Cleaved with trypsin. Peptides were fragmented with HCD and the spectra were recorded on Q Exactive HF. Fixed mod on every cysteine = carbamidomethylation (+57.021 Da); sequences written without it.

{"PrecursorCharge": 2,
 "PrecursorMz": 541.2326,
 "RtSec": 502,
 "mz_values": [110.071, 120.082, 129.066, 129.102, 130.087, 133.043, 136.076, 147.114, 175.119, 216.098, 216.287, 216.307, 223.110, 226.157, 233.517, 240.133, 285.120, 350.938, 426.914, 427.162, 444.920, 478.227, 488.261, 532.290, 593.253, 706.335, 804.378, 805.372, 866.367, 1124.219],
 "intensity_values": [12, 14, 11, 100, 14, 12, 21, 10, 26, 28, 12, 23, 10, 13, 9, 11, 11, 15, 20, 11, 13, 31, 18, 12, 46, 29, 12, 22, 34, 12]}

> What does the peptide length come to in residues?
9 amino acid residues.

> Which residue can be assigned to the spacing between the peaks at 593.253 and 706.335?
The gap equals 113.082 and corresponds to leucine or isoleucine (L/I), which has a residue mass of 113.084.

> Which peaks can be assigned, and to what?
175.119: y(1)
478.227: y(4)
593.253: y(5)
706.335: y(6)
866.367: y(7)
216.098: b(2)
133.043: C(cam) immonium

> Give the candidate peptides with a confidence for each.
1. TNCIDSTDR: 99%

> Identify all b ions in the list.
b2.

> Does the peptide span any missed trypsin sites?
There are none.

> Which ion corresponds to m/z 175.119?
Ion: y(1). m/z: 175.119. Corresponds to the last residue (R), charge 1+.